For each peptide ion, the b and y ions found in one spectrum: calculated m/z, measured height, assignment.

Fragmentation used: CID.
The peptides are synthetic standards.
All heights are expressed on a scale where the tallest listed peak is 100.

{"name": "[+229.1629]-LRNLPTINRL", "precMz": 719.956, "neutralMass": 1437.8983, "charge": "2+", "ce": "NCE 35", "peakList": [[343.254, 15, "b1"], [402.246, 3, "y3"], [462.795, 3, "b6(2+)"], [470.782, 20, "y8(2+)"], [499.355, 10, "b2"], [515.330, 3, "y4"], [519.337, 5, "b7(2+)"], [548.833, 5, "y9(2+)"], [576.359, 16, "b8(2+)"], [613.398, 18, "b3"], [616.378, 7, "y5"], [654.409, 100, "b9(2+)"], [713.430, 11, "y6"], [726.482, 7, "b4"], [826.515, 13, "y7"], [924.583, 5, "b6"], [940.557, 25, "y8"], [1037.667, 7, "b7"], [1096.659, 3, "y9"], [1151.710, 10, "b8"]]}

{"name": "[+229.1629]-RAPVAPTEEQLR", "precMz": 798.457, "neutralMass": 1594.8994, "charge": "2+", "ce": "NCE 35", "peakList": [[288.203, 1, "y2"], [386.271, 46, "b1"], [411.263, 3, "b6(2+)"], [416.262, 31, "y3"], [457.308, 19, "b2"], [461.787, 2, "b7(2+)"], [526.309, 9, "b8(2+)"], [545.304, 59, "y4"], [554.361, 1, "b3"], [590.830, 20, "b9(2+)"], [653.430, 15, "b4"], [654.859, 65, "b10(2+)"], [674.347, 4, "y5"], [711.401, 40, "b11(2+)"], [724.467, 25, "b5"], [775.394, 11, "y6"], [821.519, 1, "b6"], [872.447, 21, "y7"], [922.567, 5, "b7"], [943.484, 16, "y8"], [1042.553, 4, "y9"], [1051.610, 54, "b8"], [1139.605, 89, "y10"], [1180.652, 41, "b9"], [1210.643, 100, "y11"], [1308.711, 12, "b10"], [1421.795, 36, "b11"]]}

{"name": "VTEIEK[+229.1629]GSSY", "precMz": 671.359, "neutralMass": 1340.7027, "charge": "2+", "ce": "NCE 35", "peakList": [[201.123, 2, "b2"], [269.113, 15, "y2"], [330.166, 11, "b3"], [356.145, 4, "y3"], [413.167, 10, "y4"], [443.250, 11, "b4"], [450.237, 2, "y6(2+)"], [465.279, 6, "b6(2+)"], [493.790, 7, "b7(2+)"], [506.779, 92, "y7(2+)"], [537.306, 31, "b8(2+)"], [571.301, 65, "y8(2+)"], [572.293, 36, "b5"], [580.822, 100, "b9(2+)"], [621.824, 16, "y9(2+)"], [770.425, 27, "y5"], [899.467, 36, "y6"], [929.551, 45, "b6"], [986.572, 13, "b7"], [1012.551, 41, "y7"], [1073.604, 21, "b8"], [1141.594, 5, "y8"], [1160.636, 1, "b9"]]}

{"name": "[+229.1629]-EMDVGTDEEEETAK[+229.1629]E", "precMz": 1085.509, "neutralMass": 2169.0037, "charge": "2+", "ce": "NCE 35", "peakList": [[359.213, 12, "b1"], [490.253, 9, "b2"], [505.318, 9, "y2"], [532.769, 2, "y7(2+)"], [576.355, 12, "y3"], [605.280, 100, "b3"], [677.403, 21, "y4"], [704.349, 21, "b4"], [705.328, 5, "y10(2+)"], [761.370, 16, "b5"], [806.446, 14, "y5"], [862.418, 5, "b6"], [906.406, 2, "y14(2+)"], [935.488, 16, "y6"], [977.445, 63, "b7"], [1011.983, 98, "b14(2+)"], [1064.531, 12, "y7"], [1106.487, 12, "b8"], [1193.573, 49, "y8"], [1235.530, 12, "b9"], [1308.600, 12, "y9"], [1364.573, 14, "b10"], [1409.648, 9, "y10"], [1466.670, 37, "y11"], [1493.615, 12, "b11"], [1565.738, 49, "y12"], [1594.663, 5, "b12"], [1665.700, 5, "b13"], [1680.765, 7, "y13"], [1811.805, 7, "y14"]]}

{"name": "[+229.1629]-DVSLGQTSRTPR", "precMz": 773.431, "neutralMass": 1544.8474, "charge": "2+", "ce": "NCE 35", "peakList": [[272.172, 2, "y2"], [345.197, 5, "b1"], [373.219, 1, "y3"], [444.266, 1, "b2"], [531.298, 2, "b3"], [551.802, 2, "y10(2+)"], [587.325, 1, "b9(2+)"], [601.336, 100, "y11(2+)"], [616.353, 2, "y5"], [637.849, 2, "b10(2+)"], [644.382, 2, "b4"], [686.375, 4, "b11(2+)"], [701.403, 2, "b5"], [717.400, 1, "y6"], [829.462, 2, "b6"], [902.480, 2, "y8"], [930.509, 2, "b7"], [1102.596, 1, "y10"], [1173.642, 2, "b9"], [1201.665, 3, "y11"], [1274.690, 1, "b10"], [1371.743, 1, "b11"]]}

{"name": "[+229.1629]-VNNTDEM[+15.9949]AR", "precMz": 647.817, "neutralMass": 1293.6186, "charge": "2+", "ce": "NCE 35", "peakList": [[246.156, 1, "y2"], [329.239, 18, "b1"], [393.191, 7, "y3"], [443.282, 7, "b2"], [522.234, 46, "y4"], [557.324, 7, "b3"], [637.261, 2, "y5"], [658.372, 5, "b4"], [738.309, 2, "y6"], [773.399, 100, "b5"], [852.352, 2, "y7"], [902.442, 35, "b6"], [966.395, 12, "y8"], [1049.477, 5, "b7"], [1120.514, 6, "b8"]]}

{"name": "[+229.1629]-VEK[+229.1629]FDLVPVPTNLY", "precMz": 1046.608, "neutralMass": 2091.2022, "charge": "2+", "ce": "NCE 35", "peakList": [[329.239, 1, "b1"], [409.208, 4, "y3"], [607.309, 47, "y5"], [645.397, 23, "b7(2+)"], [693.924, 9, "b8(2+)"], [743.458, 34, "b9(2+)"], [791.984, 5, "b10(2+)"], [803.430, 37, "y7"], [815.539, 2, "b3"], [817.971, 1, "y12(2+)"], [842.508, 6, "b11(2+)"], [882.493, 2, "y13(2+)"], [899.529, 24, "b12(2+)"], [902.498, 5, "y8"], [956.071, 53, "b13(2+)"], [962.608, 3, "b4"], [1015.582, 8, "y9"], [1077.635, 23, "b5"], [1190.719, 15, "b6"], [1289.787, 100, "b7"], [1386.840, 1, "b8"], [1485.908, 52, "b9"]]}